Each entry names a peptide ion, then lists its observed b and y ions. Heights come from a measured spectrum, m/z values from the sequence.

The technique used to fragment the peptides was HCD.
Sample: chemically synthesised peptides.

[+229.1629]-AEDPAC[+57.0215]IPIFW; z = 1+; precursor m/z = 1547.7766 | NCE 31
(301.21 5%) b1 | (352.17 7%) y2 | (430.25 7%) b2 | (545.28 90%) b3 | (562.30 7%) y4 | (642.33 3%) b4 | (675.39 2%) y5 | (713.37 14%) b5 |
(873.40 100%) b6 | (986.48 61%) b7 | (1003.51 2%) y8 | (1083.53 9%) b8 | (1196.62 16%) b9 | (1343.69 10%) b10

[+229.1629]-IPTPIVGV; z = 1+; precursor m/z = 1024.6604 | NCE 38
(175.11 3%) y2 | (274.18 11%) y3 | (343.25 100%) b1 | (440.31 10%) b2 | (484.31 21%) y5 | (541.35 24%) b3 | (585.36 2%) y6 | (638.41 2%) b4 |
(682.41 3%) y7 | (751.49 10%) b5 | (850.56 3%) b6 | (907.58 1%) b7

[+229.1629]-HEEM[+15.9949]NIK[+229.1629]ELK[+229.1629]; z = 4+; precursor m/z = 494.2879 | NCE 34
(184.12 2%) b1++ | (248.64 8%) b2++ | (313.16 25%) b3++ | (367.23 19%) b1 | (376.28 29%) y1 | (386.68 29%) b4++ | (443.70 21%) b5++ | (452.92 9%) b7+++ |
(488.33 100%) y4++ | (489.36 20%) y2 | (495.93 3%) b8+++ | (496.27 15%) b2 | (500.24 3%) b6++ | (544.88 19%) y5++ | (601.90 28%) y6++ | (618.40 17%) y3 |
(625.31 12%) b3 | (675.41 5%) y7++ | (678.87 1%) b7++ | (743.39 1%) b8++ | (772.35 2%) b4 | (886.39 5%) b5

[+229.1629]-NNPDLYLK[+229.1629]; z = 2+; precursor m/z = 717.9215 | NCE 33
(344.21 72%) b1 | (376.28 74%) y1 | (458.26 79%) b2 | (489.36 36%) y2 | (555.31 10%) b3 | (652.42 39%) y3 | (670.34 68%) b4 | (765.51 63%) y4 |
(783.42 18%) b5 | (946.48 16%) b6 | (977.59 100%) y6 | (1059.57 25%) b7 | (1091.63 13%) y7

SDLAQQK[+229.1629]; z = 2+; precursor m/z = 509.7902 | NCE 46
(203.07 58%) b2 | (316.15 29%) b3 | (376.28 100%) y1 | (387.19 4%) b4 | (504.33 68%) y2 | (632.39 23%) y3 | (703.43 16%) y4

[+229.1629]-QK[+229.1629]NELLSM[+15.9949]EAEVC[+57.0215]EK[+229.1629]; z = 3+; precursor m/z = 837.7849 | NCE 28
(358.23 15%) b1 | (376.28 89%) y1 | (415.27 6%) b3++ | (479.79 84%) b4++ | (505.32 35%) y2 | (536.33 97%) b5++ | (592.87 80%) b6++ | (636.39 54%) b7++ |
(665.35 100%) y3 | (709.91 14%) b8++ | (764.42 66%) y4 | (774.43 76%) b9++ | (809.95 15%) b10++ | (874.47 28%) b11++ | (893.46 48%) y5 | (924.00 6%) b12++ |
(958.57 23%) b4 | (964.50 40%) y6 | (1071.66 19%) b5 | (1077.56 5%) y14++ | (1093.54 24%) y7 | (1184.74 18%) b6 | (1271.77 8%) b7 | (1327.61 7%) y9

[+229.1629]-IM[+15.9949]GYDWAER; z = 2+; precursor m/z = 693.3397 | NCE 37
(175.12 58%) y1 | (304.16 4%) y2 | (343.25 30%) b1 | (375.20 6%) y3 | (490.29 3%) b2 | (547.31 3%) b3 | (561.28 100%) y4 | (676.30 6%) y5 |
(710.37 2%) b4 | (825.40 17%) b5 | (839.37 3%) y6 | (896.39 13%) y7 | (1011.48 2%) b6 | (1043.43 1%) y8 | (1082.52 2%) b7 | (1211.56 1%) b8

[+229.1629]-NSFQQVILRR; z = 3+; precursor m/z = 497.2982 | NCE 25
(175.12 55%) y1 | (279.20 13%) y4++ | (344.21 7%) b1 | (392.76 6%) y6++ | (431.25 20%) b2 | (444.30 26%) y3 | (557.39 31%) y4 | (578.31 44%) b3 |
(656.46 17%) y5 | (658.39 100%) b9++ | (706.37 30%) b4 | (784.52 9%) y6 | (834.43 36%) b5 | (933.50 17%) b6

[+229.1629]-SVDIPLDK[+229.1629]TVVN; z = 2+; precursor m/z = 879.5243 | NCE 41
(317.20 16%) b1 | (416.27 7%) b2 | (531.30 100%) b3 | (614.38 1%) y9++ | (644.38 19%) b4 | (663.91 5%) b8++ | (714.43 7%) b9++ | (741.43 4%) b5 |
(763.96 4%) b10++ | (789.50 10%) y5 | (813.50 2%) b11++ | (854.52 4%) b6 | (904.53 2%) y6 | (969.55 13%) b7 | (1017.61 1%) y7 | (1114.67 9%) y8 |
(1227.75 2%) y9 | (1342.78 1%) y10

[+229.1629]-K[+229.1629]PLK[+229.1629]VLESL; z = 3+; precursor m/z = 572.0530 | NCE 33
(132.10 8%) y1 | (219.13 19%) y2 | (294.22 100%) b1++ | (342.74 2%) b2++ | (348.18 2%) y3 | (399.29 6%) b3++ | (564.37 16%) y8++ | (577.92 13%) b4++ |
(587.43 21%) b1 | (627.45 15%) b5++ | (683.99 11%) b6++ | (684.48 6%) b2 | (748.51 21%) b7++ | (792.03 6%) b8++ | (917.59 3%) y6 | (1127.72 27%) y8

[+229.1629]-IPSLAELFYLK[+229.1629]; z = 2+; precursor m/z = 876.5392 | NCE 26
(343.25 100%) b1 | (376.28 12%) y1 | (440.31 1%) b2 | (489.36 7%) y2 | (527.34 2%) b3 | (640.42 5%) b4 | (652.42 8%) y3 | (705.42 20%) y10++ |
(711.46 3%) b5 | (799.49 9%) y4 | (840.50 6%) b6 | (912.58 7%) y5 | (953.59 5%) b7 | (1041.62 4%) y6 | (1100.66 5%) b8 | (1112.66 6%) y7 |
(1225.74 2%) y8 | (1263.72 4%) b9 | (1312.77 1%) y9 | (1376.80 5%) b10 | (1409.82 76%) y10

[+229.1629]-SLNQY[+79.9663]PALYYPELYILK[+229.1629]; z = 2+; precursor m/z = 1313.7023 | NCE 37
(317.20 46%) b1 | (376.28 100%) y1 | (430.29 40%) b2 | (489.36 78%) y2 | (544.33 57%) b3 | (602.44 41%) y3 | (634.38 2%) y8++ | (672.39 89%) b4 |
(765.51 34%) y4 | (878.59 21%) y5 | (915.42 84%) b5 | (1007.63 4%) y6 | (1012.47 6%) b6 | (1083.51 25%) b7 | (1104.69 81%) y7 | (1196.59 25%) b8 |
(1267.75 26%) y8 | (1359.65 24%) b9 | (1430.81 14%) y9 | (1522.72 17%) b10 | (1543.90 6%) y10 | (1614.93 2%) y11 | (1711.99 20%) y12 | (1955.02 2%) y13

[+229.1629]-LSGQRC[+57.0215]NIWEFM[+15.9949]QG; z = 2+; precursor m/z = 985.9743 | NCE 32
(204.10 15%) y2 | (343.25 21%) b1 | (351.13 18%) y3 | (430.29 9%) b2 | (498.20 9%) y4 | (523.27 6%) b7++ | (579.82 12%) b8++ | (672.86 21%) b9++ |
(737.38 100%) b10++ | (771.47 3%) b5 | (810.91 67%) b11++ | (813.32 3%) y6 | (884.43 27%) b12++ | (948.46 15%) b13++ | (1045.54 6%) b7 | (1158.63 12%) b8 |
(1344.70 6%) b9 | (1473.75 9%) b10 | (1620.82 3%) b11

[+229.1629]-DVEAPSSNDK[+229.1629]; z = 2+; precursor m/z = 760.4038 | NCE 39
(345.20 80%) b1 | (376.28 89%) y1 | (438.73 4%) y6++ | (444.27 30%) b2 | (491.30 12%) y2 | (573.31 100%) b3 | (588.31 4%) y9++ | (605.35 7%) y3 |
(644.35 62%) b4 | (692.38 11%) y4 | (741.40 4%) b5 | (779.41 9%) y5 | (828.43 5%) b6 | (876.46 66%) y6 | (915.46 4%) b7 | (947.50 28%) y7 |
(1029.51 4%) b8 | (1076.54 10%) y8 | (1144.53 15%) b9 | (1175.61 8%) y9